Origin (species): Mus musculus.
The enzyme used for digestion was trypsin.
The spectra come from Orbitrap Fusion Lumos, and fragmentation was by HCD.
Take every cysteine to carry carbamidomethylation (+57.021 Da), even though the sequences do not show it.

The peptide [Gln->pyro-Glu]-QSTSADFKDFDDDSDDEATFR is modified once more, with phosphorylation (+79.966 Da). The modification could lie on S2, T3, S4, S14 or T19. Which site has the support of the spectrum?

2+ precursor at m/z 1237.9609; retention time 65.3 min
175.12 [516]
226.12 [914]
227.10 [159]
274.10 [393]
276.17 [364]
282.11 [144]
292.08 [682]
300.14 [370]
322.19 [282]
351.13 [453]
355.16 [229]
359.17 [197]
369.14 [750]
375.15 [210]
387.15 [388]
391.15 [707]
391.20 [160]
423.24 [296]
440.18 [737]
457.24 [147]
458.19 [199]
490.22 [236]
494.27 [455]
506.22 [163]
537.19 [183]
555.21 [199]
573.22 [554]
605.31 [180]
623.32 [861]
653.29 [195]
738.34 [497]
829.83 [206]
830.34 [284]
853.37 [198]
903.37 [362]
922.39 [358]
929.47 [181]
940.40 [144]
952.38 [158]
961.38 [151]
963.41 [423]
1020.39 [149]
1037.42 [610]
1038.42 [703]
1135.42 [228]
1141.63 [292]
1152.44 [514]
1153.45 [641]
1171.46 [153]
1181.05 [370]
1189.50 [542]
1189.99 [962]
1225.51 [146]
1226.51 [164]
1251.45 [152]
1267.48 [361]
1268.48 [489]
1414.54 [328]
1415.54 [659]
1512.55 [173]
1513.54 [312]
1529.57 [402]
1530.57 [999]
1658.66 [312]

Localization to S14 is in line with y4 at 494.27, y5 at 623.32 and y6 at 738.34; localization to T19 is not. Checked against b4 at 387.15, b6 at 573.22 and b9 at 963.41: S14 fits, no fit for S4. Checked against b4 at 387.15, b6 at 573.22 and b9 at 963.41: S14 fits, no fit for T3. The answer is S14, corresponding to [Gln->pyro-Glu]-QSTSADFKDFDDDS[Phospho]DDEATFR.

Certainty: near certain
Identified fragments: 175.12 [y1], 322.19 [y2], 423.24 [y3], 494.27 [y4], 623.32 [y5], 738.34 [y6], 853.37 [y7], 387.15 [b4], 458.19 [b5], 573.22 [b6], 963.41 [b9], 1225.51 [b11], 605.31 [y5-H2O], 922.39 [y8-H3PO4], 1037.42 [y9-H3PO4], 1152.44 [y10-H3PO4], 1267.48 [y11-H3PO4], 1414.54 [y12-H3PO4], 1529.57 [y13-H3PO4], 282.11 [b3-H2O], 369.14 [b4-H2O], 440.18 [b5-H2O], 555.21 [b6-H2O], 274.10 [SAD internal], 375.15 [TSAD internal], 391.20 [DFK internal], 506.22 [DFKD internal], 1038.42 [y9-H3PO4 M+1], 1153.45 [y10-H3PO4 M+1], 1226.51 [b11 M+1], 1268.48 [y11-H3PO4 M+1]